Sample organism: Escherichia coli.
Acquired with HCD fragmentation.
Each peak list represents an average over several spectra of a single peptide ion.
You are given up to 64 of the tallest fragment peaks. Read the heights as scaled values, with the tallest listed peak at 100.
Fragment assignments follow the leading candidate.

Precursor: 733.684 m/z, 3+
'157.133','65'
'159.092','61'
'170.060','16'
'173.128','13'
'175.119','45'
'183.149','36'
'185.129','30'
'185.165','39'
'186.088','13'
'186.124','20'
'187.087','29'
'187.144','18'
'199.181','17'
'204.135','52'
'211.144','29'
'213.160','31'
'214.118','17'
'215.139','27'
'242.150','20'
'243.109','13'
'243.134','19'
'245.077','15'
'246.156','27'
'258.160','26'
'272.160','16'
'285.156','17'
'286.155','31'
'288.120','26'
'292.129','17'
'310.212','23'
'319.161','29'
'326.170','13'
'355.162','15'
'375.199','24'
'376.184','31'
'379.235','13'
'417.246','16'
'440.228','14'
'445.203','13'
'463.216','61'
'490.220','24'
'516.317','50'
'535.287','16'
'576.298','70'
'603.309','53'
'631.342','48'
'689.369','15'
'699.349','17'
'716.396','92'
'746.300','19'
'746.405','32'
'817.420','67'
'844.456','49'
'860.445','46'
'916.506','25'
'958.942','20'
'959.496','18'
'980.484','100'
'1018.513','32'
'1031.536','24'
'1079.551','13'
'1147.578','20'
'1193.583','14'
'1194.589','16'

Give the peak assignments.
204.135 = y2+ | 319.161 = y3+ | 376.184 = y4+ | 463.216 = y5+ | 576.298 = y6+ | 746.405 = y8+ | 860.445 = y9+ | 1147.578 = y12+ | 185.129 = b2+ | 272.160 = b3+ | 186.124 = y2-H2O+ | 445.203 = y5-H2O+ | 440.228 = b4-H2O+ | 157.133 = a2+ | 285.156 = int. NGI | 159.092 = imm W

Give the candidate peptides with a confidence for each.
AISWSTDYQGMVNGILSGN[Deamidated]GK
Est. probability: 0.99

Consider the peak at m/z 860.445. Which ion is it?
The peak at m/z 860.445 comes from y9+, that is, the last 9 residues (NGILSGNGK), charge 1+.

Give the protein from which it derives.
Probable D,D-dipeptide-binding periplasmic protein DdpA (ddpA, P76128), residues 297 to 317.